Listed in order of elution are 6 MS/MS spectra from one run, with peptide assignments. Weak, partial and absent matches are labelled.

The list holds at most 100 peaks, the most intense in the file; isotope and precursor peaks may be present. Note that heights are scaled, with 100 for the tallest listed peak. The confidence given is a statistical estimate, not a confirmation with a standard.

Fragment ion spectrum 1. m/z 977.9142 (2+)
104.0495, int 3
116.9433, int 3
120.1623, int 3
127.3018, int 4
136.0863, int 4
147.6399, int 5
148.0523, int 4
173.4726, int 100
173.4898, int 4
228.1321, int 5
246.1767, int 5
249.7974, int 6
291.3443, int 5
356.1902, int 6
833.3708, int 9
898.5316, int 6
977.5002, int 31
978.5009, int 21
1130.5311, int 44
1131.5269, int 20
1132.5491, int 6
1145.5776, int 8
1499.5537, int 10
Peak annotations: [(833.3708, "y8"), (1499.5537, "y13"), (228.1321, "b2 +LN"), (356.1902, "b3 +Q")]
Proposed peptides: {"LNQVC[Carbamidomethyl]FDEDGSSSPQDR at M+1": 0.65}

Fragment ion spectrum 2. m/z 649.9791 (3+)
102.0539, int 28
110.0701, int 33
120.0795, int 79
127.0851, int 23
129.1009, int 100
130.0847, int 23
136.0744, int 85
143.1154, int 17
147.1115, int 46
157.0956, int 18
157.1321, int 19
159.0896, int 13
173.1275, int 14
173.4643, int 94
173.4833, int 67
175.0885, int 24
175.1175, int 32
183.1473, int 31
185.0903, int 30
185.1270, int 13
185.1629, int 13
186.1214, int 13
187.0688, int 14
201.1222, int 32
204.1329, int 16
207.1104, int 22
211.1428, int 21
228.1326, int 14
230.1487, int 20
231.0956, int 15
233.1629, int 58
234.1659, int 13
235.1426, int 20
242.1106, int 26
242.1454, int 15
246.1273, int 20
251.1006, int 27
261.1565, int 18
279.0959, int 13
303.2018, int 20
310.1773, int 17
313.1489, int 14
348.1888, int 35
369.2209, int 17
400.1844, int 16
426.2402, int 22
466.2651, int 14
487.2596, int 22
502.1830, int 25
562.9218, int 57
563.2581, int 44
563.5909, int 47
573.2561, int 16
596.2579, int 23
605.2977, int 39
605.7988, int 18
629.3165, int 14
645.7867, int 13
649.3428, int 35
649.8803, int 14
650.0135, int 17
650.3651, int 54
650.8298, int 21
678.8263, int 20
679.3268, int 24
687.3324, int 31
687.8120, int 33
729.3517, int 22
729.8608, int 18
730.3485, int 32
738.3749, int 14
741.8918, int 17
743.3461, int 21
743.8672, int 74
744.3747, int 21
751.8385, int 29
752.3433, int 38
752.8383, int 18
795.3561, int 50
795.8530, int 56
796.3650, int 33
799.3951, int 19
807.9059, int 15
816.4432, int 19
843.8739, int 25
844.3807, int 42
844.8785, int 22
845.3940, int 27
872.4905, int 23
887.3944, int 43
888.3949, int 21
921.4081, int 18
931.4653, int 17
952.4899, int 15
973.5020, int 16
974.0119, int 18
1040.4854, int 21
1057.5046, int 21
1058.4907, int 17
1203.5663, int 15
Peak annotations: [(175.1175, "y1 +R"), (596.2579, "y4 +NFC[Carbamidomethyl]"), (887.3944, "y7 +GPH"), (1057.5046, "y9 +GL"), (687.8120, "y12²⁺ +STE"), (751.8385, "y14²⁺ +GA"), (795.3561, "y15²⁺ +S"), (843.8739, "y16²⁺ +P"), (562.9218, "y16³⁺"), (261.1565, "b2 +IF"), (1040.4854, "y9-NH3"), (233.1629, "a2"), (102.0539, "imm. E"), (110.0701, "imm. H"), (120.0795, "imm. F"), (234.1659, "a2 M+1"), (563.2581, "y16³⁺ M+1"), (563.5909, "y16³⁺ M+2"), (752.3433, "y14²⁺ M+1"), (752.8383, "y14²⁺ M+2"), (795.8530, "y15²⁺ M+1"), (844.3807, "y16²⁺ M+1"), (844.8785, "y16²⁺ M+2"), (888.3949, "y7 M+1")]
Proposed peptides: {"IFPSGASTEGLGPHNFC[Carbamidomethyl]R at M+1": 0.90}

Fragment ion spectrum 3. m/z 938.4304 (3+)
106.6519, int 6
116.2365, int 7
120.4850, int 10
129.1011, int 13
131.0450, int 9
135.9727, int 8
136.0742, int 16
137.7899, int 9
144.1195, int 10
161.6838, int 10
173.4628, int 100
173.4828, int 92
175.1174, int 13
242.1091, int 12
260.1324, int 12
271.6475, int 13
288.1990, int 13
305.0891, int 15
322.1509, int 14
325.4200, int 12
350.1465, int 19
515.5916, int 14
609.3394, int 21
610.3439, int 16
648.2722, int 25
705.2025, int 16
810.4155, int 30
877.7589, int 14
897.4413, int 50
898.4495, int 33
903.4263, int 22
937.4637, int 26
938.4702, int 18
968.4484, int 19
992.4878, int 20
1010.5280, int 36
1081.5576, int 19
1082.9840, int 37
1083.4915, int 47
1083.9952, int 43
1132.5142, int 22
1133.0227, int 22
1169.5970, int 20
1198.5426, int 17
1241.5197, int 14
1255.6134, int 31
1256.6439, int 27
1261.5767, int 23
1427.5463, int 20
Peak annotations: [(175.1174, "y1 +R"), (288.1990, "y2 +L"), (609.3394, "y5 +PSH"), (810.4155, "y7 +SN"), (897.4413, "y8 +S"), (1010.5280, "y9 +L"), (1081.5576, "y10 +A"), (1255.6134, "y12 +SS"), (903.4263, "y17²⁺"), (1082.9840, "y20²⁺ +TEE"), (1132.5142, "y21²⁺ +V"), (648.2722, "b6"), (305.0891, "SGC[Carbamidomethyl] internal"), (136.0742, "imm. Y"), (610.3439, "y5 M+1"), (898.4495, "y8 M+1"), (1083.4915, "y20²⁺ M+1"), (1083.9952, "y20²⁺ M+2"), (1133.0227, "y21²⁺ M+1")]
Proposed peptides: {"LSGC[Carbamidomethyl]MVTEEGC[Carbamidomethyl]GYLSSALSSNPSHLR at M+1": 0.90}

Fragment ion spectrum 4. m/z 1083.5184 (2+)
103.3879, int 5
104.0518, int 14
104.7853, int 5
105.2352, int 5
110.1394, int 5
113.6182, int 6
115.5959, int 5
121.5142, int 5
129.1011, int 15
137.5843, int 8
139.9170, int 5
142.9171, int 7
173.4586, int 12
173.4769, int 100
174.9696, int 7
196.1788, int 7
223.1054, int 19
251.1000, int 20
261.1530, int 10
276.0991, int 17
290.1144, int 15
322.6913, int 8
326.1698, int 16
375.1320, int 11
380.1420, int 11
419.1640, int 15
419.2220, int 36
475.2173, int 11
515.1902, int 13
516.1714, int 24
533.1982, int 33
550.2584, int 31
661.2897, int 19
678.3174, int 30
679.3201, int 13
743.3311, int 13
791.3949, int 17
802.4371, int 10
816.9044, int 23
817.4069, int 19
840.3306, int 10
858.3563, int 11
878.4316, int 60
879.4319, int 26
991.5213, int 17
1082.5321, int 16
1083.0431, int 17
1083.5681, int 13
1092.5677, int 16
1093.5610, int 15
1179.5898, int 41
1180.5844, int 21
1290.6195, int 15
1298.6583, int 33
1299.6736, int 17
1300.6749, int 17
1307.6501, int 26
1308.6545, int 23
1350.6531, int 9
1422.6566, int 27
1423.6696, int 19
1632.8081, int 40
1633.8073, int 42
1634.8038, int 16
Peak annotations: [(261.1530, "y2 +NK"), (419.2220, "y4 +GT"), (550.2584, "y5 +M"), (678.3174, "y6 +Q"), (791.3949, "y7 +L"), (878.4316, "y8 +S"), (991.5213, "y9 +I"), (1092.5677, "y10 +T"), (1179.5898, "y11 +S"), (1307.6501, "y12 +Q"), (1632.8081, "y15 +PLD"), (816.9044, "y15²⁺"), (290.1144, "b3 +TGM"), (533.1982, "b5 +EN"), (743.3311, "b7 +PL"), (858.3563, "b8 +D"), (129.1011, "y1-H2O"), (661.2897, "y6-NH3"), (1290.6195, "y12-NH3"), (515.1902, "b5-H2O"), (516.1714, "b5-NH3"), (326.1698, "PLD internal"), (375.1320, "MEN internal"), (104.0518, "imm. M"), (679.3201, "y6 M+1"), (817.4069, "y15²⁺ M+1"), (879.4319, "y8 M+1"), (1180.5844, "y11 M+1"), (1308.6545, "y12 M+1"), (1633.8073, "y15 M+1"), (1634.8038, "y15 M+2")]
Proposed peptides: {"TGMENPLDQSTISLQMGTNK at M+1": 0.99}

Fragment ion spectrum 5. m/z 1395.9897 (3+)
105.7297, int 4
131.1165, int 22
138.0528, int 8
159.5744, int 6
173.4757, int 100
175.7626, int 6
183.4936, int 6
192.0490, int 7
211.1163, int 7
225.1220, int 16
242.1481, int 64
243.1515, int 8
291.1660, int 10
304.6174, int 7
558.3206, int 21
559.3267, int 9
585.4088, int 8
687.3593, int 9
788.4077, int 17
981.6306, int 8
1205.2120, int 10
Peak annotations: [(291.1660, "y3 +SGK"), (558.3206, "y6 +GPI"), (687.3593, "y7 +E"), (788.4077, "y8 +T"), (242.1481, "b2 +LQ"), (225.1220, "b2-NH3"), (243.1515, "b2 M+1"), (559.3267, "y6 M+1")]
Proposed peptides: {"LQYDPSTSLDILNN[Deamidated]GHSFQVTFADNDDSSTLTEGPISGK at M+1": 0.40, "LQYDPSTSLDILNNGHSFQVTFADN[Deamidated]DDSSTLTEGPISGK at M+1": 0.05, "LQYDPSTSLDILN[Deamidated]NGHSFQVTFADNDDSSTLTEGPISGK at M+1": 0.05}

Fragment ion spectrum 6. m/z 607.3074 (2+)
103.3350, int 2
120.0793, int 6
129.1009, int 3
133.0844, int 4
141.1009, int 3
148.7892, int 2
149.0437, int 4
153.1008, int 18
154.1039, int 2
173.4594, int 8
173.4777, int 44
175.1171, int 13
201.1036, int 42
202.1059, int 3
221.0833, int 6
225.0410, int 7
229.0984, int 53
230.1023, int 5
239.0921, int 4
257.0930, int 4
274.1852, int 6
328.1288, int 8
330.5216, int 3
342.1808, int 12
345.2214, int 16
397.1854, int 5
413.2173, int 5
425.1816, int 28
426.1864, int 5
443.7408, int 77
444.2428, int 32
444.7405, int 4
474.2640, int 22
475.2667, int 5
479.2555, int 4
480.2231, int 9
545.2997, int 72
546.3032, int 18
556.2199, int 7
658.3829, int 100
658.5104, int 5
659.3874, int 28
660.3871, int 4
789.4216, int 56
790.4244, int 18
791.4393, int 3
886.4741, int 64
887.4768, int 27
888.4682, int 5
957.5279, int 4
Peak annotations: [(175.1171, "y1 +R"), (274.1852, "y2 +V"), (345.2214, "y3 +A"), (474.2640, "y4 +E"), (545.2997, "y5 +A"), (658.3829, "y6 +L"), (789.4216, "y7 +M"), (886.4741, "y8 +P"), (443.7408, "y8²⁺"), (479.2555, "y9²⁺ +A"), (257.0930, "b2 +C[Pyro-carbamidomethyl]L"), (328.1288, "b3 +A"), (425.1816, "b4 +P"), (556.2199, "b5 +M"), (229.0984, "a2"), (397.1854, "a4"), (342.1808, "PML internal"), (413.2173, "LAPM internal"), (230.1023, "a2 M+1"), (426.1864, "b4 M+1"), (444.2428, "y8²⁺ M+1"), (444.7405, "y8²⁺ M+2"), (475.2667, "y4 M+1"), (546.3032, "y5 M+1"), (659.3874, "y6 M+1"), (660.3871, "y6 M+2"), (790.4244, "y7 M+1"), (887.4768, "y8 M+1")]
Proposed peptides: {"C[Pyro-carbamidomethyl]LAPMLAEAVR": 0.75}

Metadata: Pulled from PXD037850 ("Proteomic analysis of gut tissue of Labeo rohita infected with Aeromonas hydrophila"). This one is from Labeo rohita. Recorded for this sample: material: intestine tissue; treatment: vehicle (PBS injection); time: 48 hours post infection. Protein digestion was performed with trypsin. For these measurements the instrument was Orbitrap Fusion and fragmentation was done by HCD.